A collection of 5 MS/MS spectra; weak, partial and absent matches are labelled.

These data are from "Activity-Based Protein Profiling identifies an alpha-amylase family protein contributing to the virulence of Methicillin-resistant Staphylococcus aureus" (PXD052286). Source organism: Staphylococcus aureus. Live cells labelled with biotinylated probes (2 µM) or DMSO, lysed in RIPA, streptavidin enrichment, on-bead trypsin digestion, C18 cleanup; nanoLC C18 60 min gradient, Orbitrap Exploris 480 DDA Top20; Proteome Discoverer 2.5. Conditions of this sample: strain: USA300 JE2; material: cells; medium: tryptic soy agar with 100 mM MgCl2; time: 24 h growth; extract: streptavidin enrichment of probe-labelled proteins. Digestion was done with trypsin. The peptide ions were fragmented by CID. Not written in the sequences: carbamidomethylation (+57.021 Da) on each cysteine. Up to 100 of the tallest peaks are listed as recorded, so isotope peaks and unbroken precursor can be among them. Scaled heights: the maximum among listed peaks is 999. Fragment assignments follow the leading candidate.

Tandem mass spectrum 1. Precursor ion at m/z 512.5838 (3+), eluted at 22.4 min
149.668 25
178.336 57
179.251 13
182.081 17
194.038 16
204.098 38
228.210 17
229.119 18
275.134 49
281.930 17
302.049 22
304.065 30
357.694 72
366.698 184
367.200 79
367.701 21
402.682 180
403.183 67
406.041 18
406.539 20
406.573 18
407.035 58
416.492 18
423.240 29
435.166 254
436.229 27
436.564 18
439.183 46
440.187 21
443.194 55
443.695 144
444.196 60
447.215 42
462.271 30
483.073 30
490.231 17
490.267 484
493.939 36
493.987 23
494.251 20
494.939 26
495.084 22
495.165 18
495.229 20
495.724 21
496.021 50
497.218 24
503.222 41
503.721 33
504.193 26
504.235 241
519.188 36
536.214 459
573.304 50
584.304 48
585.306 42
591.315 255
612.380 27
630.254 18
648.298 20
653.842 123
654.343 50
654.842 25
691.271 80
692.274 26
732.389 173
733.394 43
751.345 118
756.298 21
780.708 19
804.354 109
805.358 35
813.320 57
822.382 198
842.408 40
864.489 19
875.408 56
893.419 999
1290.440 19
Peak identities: 732.389 y8, 366.698 y8^2, 423.240 y9^2, 691.271 b6, 804.354 b7, 357.694 y8-H2O^2, 367.200 y8^2 isotope, 367.701 y8^2 2nd isotope, 692.274 b6 isotope, 733.394 y8 isotope, 805.358 b7 isotope
Candidate sequences:
  SCNESIIPTSTGAAK (low)

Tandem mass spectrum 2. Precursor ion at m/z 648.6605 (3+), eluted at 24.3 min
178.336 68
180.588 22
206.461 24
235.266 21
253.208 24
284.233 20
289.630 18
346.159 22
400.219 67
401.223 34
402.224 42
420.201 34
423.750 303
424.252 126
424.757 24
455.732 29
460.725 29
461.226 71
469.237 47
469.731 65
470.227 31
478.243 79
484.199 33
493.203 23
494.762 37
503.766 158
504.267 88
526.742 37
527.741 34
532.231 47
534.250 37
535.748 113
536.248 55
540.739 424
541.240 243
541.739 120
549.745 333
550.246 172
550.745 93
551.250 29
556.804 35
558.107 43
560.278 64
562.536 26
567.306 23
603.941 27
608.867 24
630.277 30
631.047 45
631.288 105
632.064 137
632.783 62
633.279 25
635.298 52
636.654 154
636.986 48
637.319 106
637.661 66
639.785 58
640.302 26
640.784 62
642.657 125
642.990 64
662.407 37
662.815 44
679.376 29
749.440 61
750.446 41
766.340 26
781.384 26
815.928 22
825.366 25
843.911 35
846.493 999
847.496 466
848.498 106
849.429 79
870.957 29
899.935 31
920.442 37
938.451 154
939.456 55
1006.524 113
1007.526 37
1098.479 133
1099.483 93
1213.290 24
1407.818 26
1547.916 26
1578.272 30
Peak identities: 662.407 y6, 749.440 y7, 846.493 y8, 423.750 y8^2, 1006.524 y9, 503.766 y9^2, 662.815 y12^2, 938.451 b9, 469.731 b9^2, 1098.479 b10, 549.745 b10^2, 494.762 y9-H2O^2, 920.442 b9-H2O, 460.725 b9-H2O^2, 540.739 b10-H2O^2, 632.783 b12-H2O^2, 642.657 p-H2O^3, 424.252 y8^2 isotope, 424.757 y8^2 2nd isotope, 504.267 y9^2 isotope, 541.240 b10-H2O^2 isotope, 541.739 b10-H2O^2 2nd isotope, 550.246 b10^2 isotope, 550.745 b10^2 2nd isotope, 551.250 b10^2 3rd isotope, 633.279 b12-H2O^2 isotope, 642.990 p-H2O^3 isotope, 750.446 y7 isotope, 847.496 y8 isotope, 848.498 y8 2nd isotope, 939.456 b9 isotope, 1007.526 y9 isotope, 1099.483 b10 isotope
Candidate sequences:
  LQLHGACGTCPSSTITLK (fairly high)
Elemental formula: C81H138N24O27S2
Explained intensity: 66%
Residues the ladder does not order: L1-A6, C7-T9, S13-K18

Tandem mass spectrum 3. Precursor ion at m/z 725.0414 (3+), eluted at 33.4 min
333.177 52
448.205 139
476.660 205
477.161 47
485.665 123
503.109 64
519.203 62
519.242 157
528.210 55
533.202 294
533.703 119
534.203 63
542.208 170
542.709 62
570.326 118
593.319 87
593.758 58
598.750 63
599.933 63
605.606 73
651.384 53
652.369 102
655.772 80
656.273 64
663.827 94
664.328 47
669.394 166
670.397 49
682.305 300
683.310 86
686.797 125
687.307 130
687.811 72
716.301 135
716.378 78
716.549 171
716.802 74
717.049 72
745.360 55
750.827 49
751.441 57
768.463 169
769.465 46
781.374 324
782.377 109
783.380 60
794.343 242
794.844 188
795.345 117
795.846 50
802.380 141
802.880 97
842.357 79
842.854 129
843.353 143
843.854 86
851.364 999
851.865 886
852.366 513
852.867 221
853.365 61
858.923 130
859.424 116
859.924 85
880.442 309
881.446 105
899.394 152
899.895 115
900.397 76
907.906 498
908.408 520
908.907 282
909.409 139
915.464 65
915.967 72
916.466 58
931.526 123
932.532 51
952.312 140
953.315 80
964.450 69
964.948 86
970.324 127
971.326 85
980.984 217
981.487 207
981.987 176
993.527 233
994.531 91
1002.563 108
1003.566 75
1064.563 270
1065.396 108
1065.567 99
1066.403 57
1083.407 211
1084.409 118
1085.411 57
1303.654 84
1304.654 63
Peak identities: 663.827 y12^2, 745.360 y13^2, 802.380 y14^2, 858.923 y15^2, 915.464 y16^2, 980.984 y17^2, 664.328 y12^2 isotope, 802.880 y14^2 isotope, 859.424 y15^2 isotope, 859.924 y15^2 2nd isotope, 915.967 y16^2 isotope, 916.466 y16^2 2nd isotope, 981.487 y17^2 isotope, 981.987 y17^2 2nd isotope
Candidate sequences:
  VIMILNYPNNPTGYTPTHK (fairly high)
Elemental formula: C99H153N25O28S
Explained intensity: 11%
Residues the ladder does not order: V1-I2, P8-K19

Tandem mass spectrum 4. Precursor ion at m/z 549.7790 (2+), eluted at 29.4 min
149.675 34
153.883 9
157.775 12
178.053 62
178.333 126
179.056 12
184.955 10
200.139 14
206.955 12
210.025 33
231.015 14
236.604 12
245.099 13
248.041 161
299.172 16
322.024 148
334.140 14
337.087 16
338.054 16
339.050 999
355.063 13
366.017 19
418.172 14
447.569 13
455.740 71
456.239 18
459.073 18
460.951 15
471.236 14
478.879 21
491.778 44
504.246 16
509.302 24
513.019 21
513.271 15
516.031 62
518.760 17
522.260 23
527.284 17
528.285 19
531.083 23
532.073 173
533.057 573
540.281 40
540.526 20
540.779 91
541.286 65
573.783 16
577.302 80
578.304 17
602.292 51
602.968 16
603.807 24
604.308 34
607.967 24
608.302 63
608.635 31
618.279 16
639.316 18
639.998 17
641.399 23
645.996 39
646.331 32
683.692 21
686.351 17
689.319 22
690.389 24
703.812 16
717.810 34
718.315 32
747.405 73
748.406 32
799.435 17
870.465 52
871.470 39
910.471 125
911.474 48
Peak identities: 577.302 y5, 690.389 y6, 747.405 y7, 910.471 y8, 455.740 y8^2, 522.260 b5, 334.140 b3-H2O, 504.246 b5-H2O, 540.779 p-H2O^2, 456.239 y8^2 isotope, 541.286 p-H2O^2 isotope, 578.304 y5 isotope, 748.406 y7 isotope, 911.474 y8 isotope
Candidate sequences:
  TSYGLGEMIK (fairly high)
Elemental formula: C48H79N11O16S
Explained intensity: 16%
Residues the ladder does not order: T1-S2, G6-K10

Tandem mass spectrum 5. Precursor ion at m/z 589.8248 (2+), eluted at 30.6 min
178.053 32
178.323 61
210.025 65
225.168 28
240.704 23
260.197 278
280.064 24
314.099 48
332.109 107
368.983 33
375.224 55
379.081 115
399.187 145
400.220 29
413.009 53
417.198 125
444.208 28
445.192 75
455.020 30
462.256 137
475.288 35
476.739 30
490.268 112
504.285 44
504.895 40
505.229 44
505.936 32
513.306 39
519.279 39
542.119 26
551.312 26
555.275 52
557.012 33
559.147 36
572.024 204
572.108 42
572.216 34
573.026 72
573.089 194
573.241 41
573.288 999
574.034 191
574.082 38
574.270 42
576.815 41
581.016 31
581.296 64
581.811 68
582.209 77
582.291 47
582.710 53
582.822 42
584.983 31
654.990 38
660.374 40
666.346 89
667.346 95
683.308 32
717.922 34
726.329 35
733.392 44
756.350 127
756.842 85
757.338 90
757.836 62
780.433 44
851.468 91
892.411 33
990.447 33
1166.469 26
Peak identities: 260.197 y2, 375.224 y3, 519.279 y5, 666.346 y6, 400.220 b4, 513.306 b5, 660.374 b6
Candidate sequences:
  ISQALFSGDLK (fairly high)
Elemental formula: C53H87N13O17
Explained intensity: 11%
Organism: Staphylococcus aureus
Residues the ladder does not order: I1-A4, S7-G8, L10-K11